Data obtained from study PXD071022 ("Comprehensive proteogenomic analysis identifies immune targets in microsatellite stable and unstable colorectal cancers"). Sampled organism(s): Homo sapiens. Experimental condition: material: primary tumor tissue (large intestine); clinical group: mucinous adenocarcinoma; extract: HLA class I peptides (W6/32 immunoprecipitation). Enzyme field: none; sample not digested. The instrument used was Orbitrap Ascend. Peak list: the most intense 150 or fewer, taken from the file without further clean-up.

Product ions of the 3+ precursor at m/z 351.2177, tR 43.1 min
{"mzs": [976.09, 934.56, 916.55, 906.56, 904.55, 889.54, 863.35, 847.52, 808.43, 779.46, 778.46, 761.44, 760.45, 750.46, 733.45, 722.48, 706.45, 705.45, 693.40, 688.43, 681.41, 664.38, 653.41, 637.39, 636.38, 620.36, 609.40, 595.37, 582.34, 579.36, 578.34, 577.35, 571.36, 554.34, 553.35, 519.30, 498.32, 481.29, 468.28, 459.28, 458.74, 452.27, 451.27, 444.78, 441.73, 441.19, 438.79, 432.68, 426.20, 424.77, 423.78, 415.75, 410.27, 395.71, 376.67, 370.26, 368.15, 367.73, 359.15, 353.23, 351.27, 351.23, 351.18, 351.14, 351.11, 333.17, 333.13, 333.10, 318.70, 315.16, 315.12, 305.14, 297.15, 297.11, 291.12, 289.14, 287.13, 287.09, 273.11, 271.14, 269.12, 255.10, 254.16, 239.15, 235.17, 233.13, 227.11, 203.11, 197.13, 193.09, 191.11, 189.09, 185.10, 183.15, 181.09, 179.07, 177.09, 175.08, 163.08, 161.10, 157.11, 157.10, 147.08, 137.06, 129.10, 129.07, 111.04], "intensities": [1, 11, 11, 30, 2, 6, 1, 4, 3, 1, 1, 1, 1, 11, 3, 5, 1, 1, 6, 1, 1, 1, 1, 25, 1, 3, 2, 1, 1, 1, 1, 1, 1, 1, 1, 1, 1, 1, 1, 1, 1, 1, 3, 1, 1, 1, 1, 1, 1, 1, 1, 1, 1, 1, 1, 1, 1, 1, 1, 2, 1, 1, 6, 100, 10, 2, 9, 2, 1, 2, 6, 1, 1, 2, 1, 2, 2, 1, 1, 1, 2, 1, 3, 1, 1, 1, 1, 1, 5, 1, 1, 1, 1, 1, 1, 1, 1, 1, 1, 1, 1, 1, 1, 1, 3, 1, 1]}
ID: RPVQRLPSV
Match probability: 99%
Theoretical neutral mass: 1050.6298 Da; Precursor mass error: +1.4 ppm; Intensity explained: 34%; Cleavages seen: 7 of 8; Source protein: Protein ECT2 (ECT2, Q9H8V3); Protein's organism: Homo sapiens
Identified fragments: a8 (906.56); b5 (637.39); b8 (934.56); b8-H2O (916.55); b6 (750.46); a6 (722.48); b7 (847.52); b2 (254.16); b5-NH3 (620.36); b6-NH3 (733.45); a5 (609.40); b3 (353.23); b4 (481.29); y5 (571.36); y6-H2O (681.41); y5-H2O (553.35); b7-NH3++ (415.75)